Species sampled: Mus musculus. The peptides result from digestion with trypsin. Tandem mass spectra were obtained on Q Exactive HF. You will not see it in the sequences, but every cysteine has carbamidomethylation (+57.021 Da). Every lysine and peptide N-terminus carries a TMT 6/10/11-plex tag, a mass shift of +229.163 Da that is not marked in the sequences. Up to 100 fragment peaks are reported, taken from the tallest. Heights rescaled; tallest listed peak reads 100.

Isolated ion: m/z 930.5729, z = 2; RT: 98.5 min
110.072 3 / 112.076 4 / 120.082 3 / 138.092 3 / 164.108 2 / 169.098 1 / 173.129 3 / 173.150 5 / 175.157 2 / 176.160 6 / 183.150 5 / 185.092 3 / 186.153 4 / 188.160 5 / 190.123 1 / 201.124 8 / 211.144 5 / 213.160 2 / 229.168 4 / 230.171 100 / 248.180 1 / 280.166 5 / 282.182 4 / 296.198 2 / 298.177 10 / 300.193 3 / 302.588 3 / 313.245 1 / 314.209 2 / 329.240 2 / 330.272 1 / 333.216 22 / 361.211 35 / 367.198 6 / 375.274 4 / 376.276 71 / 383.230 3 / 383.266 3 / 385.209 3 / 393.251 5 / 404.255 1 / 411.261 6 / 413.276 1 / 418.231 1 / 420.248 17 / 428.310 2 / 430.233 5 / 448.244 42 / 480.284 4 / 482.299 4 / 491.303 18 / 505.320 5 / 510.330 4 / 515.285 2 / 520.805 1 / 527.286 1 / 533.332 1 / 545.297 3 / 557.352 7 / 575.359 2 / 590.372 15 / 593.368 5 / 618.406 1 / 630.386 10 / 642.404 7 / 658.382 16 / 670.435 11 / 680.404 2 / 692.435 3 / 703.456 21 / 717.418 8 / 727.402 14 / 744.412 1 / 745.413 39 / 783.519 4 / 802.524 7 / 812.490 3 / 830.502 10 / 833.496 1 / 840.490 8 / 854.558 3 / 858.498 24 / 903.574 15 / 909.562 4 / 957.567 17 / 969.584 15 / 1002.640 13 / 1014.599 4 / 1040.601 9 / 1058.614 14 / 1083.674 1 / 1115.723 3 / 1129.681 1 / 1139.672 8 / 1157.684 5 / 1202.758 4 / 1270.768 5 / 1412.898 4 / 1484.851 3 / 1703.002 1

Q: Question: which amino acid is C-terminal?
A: K = lysine.

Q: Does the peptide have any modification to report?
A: Modifications to report: none.

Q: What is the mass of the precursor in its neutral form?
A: It comes to 1859.131 Da, via (m/z − 1.00728) × 2.

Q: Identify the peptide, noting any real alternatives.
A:
#1 MSPLSIVTVLVDK [secure]

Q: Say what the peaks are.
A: y1 (376.276), y2 (491.303), y3 (590.372), y4 (703.456), y5 (802.524), y6 (903.574), y7 (1002.640), y8 (1115.723), y9 (1202.758), y11 (1412.898), b1 (361.211), b2 (448.244), b3 (545.297), b4 (658.382), b5 (745.413), b6 (858.498), b7 (957.567), b8 (1058.614), b9 (1157.684), b10 (1270.768), b12 (1484.851), y9-NH3++ (593.368), b2-H2O (430.233), b3-H2O (527.286), b5-H2O (727.402), b6-H2O (840.490), b8-H2O (1040.601), b9-H2O (1139.672), a1 (333.216), a2 (420.248), a4 (630.386), a5 (717.418), a6 (830.502), a9 (1129.681), int(LS-CO) (173.129), int(PL-CO) (183.150), int(SP) (185.092), int(LS) (201.124), int(PL) (211.144), int(IV) (213.160), int(SPL-H2O) (280.166), int(SIV-H2O) (282.182), int(LSI-H2O) (296.198), int(SPL) (298.177), int(SIV) (300.193), int(LSI) (314.209), int(SPLS) (385.209), int(PLSI) (411.261), int(LSIV) (413.276), int(PLSIV) (510.330), cleaved tag (230.171)
Further peaks fit a co-eluting peptide: VVELLADIVQNSSLEDSQIEK, charge 3, m/z 929.86; its peaks: b2 (428.310), y2 (505.320), b3 (557.352), y3 (618.406), b4 (670.435), b5 (783.519), y5 (833.496), b6 (854.558), b7 (969.584)